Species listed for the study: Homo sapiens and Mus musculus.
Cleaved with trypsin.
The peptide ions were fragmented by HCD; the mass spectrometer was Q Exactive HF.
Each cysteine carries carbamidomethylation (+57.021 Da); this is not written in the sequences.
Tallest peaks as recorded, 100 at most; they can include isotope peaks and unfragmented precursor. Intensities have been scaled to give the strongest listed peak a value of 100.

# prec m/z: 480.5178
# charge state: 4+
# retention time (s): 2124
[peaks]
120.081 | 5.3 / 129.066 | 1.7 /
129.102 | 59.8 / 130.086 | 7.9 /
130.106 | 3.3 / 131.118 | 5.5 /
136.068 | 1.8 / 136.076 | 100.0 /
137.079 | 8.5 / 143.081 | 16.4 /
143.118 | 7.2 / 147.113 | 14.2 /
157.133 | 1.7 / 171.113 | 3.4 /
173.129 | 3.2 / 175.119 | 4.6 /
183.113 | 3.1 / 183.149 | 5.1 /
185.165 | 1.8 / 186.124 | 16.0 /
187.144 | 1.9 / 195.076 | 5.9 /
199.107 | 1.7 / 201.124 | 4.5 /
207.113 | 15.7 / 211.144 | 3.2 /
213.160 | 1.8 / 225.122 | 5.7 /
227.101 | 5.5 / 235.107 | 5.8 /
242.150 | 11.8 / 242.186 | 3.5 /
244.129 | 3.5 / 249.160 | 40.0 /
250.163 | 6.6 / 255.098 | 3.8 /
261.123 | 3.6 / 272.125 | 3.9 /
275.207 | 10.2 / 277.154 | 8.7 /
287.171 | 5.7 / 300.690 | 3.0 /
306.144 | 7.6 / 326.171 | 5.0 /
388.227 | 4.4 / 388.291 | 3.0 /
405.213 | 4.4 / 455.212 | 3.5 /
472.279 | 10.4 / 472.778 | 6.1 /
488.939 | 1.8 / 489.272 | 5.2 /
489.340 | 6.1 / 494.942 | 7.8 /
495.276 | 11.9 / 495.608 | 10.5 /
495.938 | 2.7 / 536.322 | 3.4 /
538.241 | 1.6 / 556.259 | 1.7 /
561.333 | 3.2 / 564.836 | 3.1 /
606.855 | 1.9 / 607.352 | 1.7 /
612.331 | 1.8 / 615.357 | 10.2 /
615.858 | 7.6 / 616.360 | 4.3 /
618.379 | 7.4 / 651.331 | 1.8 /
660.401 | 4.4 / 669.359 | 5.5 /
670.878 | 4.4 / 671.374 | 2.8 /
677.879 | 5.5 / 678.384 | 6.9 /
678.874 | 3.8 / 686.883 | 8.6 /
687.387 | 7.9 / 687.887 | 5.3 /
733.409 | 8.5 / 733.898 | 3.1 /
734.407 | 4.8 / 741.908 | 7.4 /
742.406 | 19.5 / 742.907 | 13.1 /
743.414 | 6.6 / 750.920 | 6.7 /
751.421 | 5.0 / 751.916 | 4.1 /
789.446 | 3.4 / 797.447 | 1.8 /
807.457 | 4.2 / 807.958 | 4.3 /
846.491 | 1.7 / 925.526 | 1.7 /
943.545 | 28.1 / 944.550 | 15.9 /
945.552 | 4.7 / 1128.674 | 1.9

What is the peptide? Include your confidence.
AAYLQE(+14.02)TGKPLDETLKK (fairly high, 90%)

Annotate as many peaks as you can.
129.102  y1-H2O+
130.086  y1-NH3+
130.106  y1-H2O+ isotope
136.076  imm. Y
137.079  imm. Y isotope
143.081  b2+
147.113  y1+
183.149  internal PL-CO
186.124  internal GK
207.113  internal AY-CO
211.144  internal PL
235.107  internal AY
242.150  internal LQ
242.186  internal LK
244.129  internal QE(+14.02)-CO
249.160  internal YL-CO
250.163  internal YL-CO isotope
272.125  internal QE(+14.02)
275.207  y2+
277.154  internal YL
287.171  internal TGK
300.690  y5-H2O++
306.144  b3+
326.171  internal PLD
388.291  y3+
405.213  internal YLQ
455.212  internal PLDE
472.279  y8++
472.778  y8++ isotope
489.340  y4+
536.322  y9++
556.259  internal PLDET
564.836  y10++
615.357  y11++
615.858  y11++ isotope
616.360  y11++ 2nd isotope
618.379  y5+
651.331  b12++
677.879  y12-H2O++
678.384  y12-H2O++ isotope
686.883  y12++
687.387  y12++ isotope
687.887  y12++ 2nd isotope
733.409  y6+
734.407  y6+ isotope
741.908  y13-H2O++
742.406  y13-NH3++
742.907  y13-NH3++ isotope
743.414  y13-NH3++ 2nd isotope
750.920  y13++
751.421  y13++ isotope
751.916  y13++ 2nd isotope
807.457  y14++
807.958  y14++ isotope
846.491  y7+
925.526  y8-H2O+
943.545  y8+
944.550  y8+ isotope
945.552  y8+ 2nd isotope
1128.674  y10+